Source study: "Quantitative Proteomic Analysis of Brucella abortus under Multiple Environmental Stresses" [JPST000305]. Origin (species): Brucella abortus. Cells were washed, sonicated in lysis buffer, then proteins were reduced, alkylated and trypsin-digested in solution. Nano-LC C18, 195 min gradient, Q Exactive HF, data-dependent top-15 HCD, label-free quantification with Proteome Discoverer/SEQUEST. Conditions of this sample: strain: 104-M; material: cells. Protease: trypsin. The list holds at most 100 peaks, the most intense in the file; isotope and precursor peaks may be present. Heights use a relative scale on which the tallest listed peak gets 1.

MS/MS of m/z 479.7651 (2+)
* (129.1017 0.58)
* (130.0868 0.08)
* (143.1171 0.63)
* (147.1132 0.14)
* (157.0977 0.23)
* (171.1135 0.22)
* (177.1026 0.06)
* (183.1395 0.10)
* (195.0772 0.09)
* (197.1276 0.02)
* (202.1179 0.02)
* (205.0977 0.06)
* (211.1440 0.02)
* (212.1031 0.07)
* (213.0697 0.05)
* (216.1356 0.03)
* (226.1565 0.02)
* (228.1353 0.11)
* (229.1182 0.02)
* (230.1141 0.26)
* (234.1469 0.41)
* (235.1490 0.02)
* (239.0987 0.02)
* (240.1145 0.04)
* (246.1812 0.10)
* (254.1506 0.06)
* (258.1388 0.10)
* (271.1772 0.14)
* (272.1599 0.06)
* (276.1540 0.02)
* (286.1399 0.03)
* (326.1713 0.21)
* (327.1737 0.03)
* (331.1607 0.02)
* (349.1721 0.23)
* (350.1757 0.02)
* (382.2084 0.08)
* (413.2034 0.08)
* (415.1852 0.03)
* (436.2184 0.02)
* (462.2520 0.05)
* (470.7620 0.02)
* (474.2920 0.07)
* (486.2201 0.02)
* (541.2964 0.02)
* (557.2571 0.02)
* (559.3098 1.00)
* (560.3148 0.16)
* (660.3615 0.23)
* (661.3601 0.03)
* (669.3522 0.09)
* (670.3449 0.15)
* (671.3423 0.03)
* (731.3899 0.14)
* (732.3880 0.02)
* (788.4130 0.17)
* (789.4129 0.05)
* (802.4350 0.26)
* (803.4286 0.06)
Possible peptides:
* GLTQPIDSK [99%]
Modified residues: none
Theoretical neutral mass: 957.5131 Da
Share of listed intensity explained: 71%
Protein's organism: Brucella abortus
Assigned peaks:
559.31  y5
143.12  a2
129.10  y1-H2O
234.15  y2
230.11  int TQ
349.17  y3
171.11  b2
326.17  int PID
788.41  y7
560.31  y5 M+1
670.34  y6-NH3
147.11  y1
669.35  y6-H2O
130.09  y1-NH3
413.20  int PIDS
382.21  b4-H2O
212.10  int TQ-H2O
254.15  b3-H2O
272.16  b3
789.41  y7 M+1
462.25  y4
327.17  int PID M+1
216.14  y2-H2O
671.34  y6-NH3 M+1
541.30  y5-H2O
211.14  int PI
229.12  int ID
350.18  y3 M+1
331.16  y3-H2O
235.15  y2 M+1
470.76  precursor-H2O^2
202.12  int TQ-CO
Likely interfering peptide: GVAAGEVEVK/2 at m/z 479.77, with b2 157.10, b3 228.14, y2 246.18, y4 474.29, y6 660.36, y7 731.39, y8 802.44